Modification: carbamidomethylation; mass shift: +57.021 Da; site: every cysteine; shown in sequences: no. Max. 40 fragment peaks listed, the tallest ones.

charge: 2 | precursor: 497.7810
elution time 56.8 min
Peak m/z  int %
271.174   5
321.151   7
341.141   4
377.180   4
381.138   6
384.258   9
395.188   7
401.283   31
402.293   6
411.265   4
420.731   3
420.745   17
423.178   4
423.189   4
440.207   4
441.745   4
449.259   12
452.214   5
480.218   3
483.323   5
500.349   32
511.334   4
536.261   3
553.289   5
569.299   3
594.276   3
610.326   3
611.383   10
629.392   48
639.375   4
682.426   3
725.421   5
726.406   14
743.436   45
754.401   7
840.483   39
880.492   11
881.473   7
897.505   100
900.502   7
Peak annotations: [(401.283, "y3"), (500.349, "y4"), (629.392, "y5"), (743.436, "y6"), (840.483, "y7"), (420.745, "y7++"), (897.505, "y8"), (449.259, "y8++"), (594.276, "b6"), (271.174, "y2-NH3"), (384.258, "y3-NH3"), (483.323, "y4-NH3"), (611.383, "y5-H2O"), (725.421, "y6-H2O"), (726.406, "y6-NH3"), (341.141, "internal-PNE"), (440.207, "internal-PNEV"), (553.289, "internal-PNEVL")]
Peptide call: PGPNEVLLR
Confidence: 99%
Alternatives: -
Mods: none | Chemical formula: C44H75N13O13 | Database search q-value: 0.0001 | Observed mass: 993.547 Da | Termini: one end was not made by the enzyme | Order not fixed by the main ion series: L7-R9

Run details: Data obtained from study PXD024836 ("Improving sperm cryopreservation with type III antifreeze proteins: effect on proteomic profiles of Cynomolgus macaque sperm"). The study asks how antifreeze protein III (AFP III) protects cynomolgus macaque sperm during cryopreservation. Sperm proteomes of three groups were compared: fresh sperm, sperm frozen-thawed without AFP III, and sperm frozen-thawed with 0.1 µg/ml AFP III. The sample: organism: Macaca fascicularis; material: sperm. Enzyme: trypsin. Spectra were acquired on timsTOF Pro.